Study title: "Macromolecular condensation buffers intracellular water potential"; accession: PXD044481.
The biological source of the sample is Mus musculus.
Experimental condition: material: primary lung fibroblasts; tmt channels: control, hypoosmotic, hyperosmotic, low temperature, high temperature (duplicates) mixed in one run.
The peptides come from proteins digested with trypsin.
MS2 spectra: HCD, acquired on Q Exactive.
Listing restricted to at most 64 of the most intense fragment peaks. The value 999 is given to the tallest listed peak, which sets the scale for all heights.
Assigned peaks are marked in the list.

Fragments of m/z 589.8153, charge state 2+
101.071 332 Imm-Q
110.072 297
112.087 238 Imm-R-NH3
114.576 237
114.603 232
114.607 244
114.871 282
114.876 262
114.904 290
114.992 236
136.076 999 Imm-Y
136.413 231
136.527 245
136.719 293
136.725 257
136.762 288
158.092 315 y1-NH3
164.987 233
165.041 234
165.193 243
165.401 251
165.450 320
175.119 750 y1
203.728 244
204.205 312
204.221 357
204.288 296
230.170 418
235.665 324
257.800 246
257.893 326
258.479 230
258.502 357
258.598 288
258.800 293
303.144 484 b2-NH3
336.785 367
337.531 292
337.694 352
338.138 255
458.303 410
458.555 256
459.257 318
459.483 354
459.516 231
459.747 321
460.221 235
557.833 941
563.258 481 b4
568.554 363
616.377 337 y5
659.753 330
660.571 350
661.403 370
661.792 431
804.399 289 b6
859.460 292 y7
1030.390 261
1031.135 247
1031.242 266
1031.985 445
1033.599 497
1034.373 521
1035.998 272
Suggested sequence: YRQDLQLSR
Certainty: very high, 98%
Modified residues: none | Error: -3.7 ppm | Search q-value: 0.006 | Source protein: Nucleotide exchange factor SIL1 (Sil1, Q9EPK6) | Position in protein: 416-424 | Organism: Mus musculus